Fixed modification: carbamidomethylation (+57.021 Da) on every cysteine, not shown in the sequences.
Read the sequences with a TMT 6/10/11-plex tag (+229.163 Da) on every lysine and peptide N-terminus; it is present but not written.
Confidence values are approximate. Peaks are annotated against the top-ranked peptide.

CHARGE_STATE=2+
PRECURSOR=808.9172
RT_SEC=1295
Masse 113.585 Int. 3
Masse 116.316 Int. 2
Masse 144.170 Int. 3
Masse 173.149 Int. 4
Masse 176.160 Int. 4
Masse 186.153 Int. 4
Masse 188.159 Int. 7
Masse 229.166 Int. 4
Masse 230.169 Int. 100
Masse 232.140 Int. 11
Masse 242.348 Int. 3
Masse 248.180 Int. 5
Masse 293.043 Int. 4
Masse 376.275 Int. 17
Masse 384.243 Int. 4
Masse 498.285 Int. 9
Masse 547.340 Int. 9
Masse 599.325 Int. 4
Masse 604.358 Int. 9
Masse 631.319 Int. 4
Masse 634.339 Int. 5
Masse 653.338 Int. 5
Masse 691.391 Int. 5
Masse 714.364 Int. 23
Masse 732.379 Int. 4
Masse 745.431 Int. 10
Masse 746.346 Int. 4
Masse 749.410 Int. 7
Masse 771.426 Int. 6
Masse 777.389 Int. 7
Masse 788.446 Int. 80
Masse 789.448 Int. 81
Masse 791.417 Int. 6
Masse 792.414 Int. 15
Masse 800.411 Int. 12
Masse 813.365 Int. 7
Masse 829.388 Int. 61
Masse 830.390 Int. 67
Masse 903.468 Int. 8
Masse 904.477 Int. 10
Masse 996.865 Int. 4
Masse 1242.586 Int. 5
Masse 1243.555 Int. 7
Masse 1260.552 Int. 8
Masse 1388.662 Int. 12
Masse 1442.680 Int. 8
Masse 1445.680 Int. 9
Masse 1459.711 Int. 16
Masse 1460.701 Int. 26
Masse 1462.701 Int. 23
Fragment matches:
376.275,y1
547.340,y3
604.358,y4
691.391,y5
788.446,y6
903.468,y7
384.243,b2
498.285,b3
599.325,b4
714.364,b5
829.388,b6
771.426,y6-NH3
800.411,p-NH3(2+)
230.169,cleaved tag
789.448,y6+i
Assignment: PGNTDDPSGGNK (confident)
Molecular formula: C61[13C]8H111N17[15N]2O25
Calculated mass: 1615.8208 Da
Mass error: -0.6 ppm
Share of listed intensity explained: 57%

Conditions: Species listed for the study: Homo sapiens and Mus musculus. Sample details: method: TMT isobaric labelling, high pH reversed-phase fractionation, nanoLC-MS/MS DDA; fraction: fraction 7. Enzyme used for proteolysis: trypsin. Fragmentation = HCD.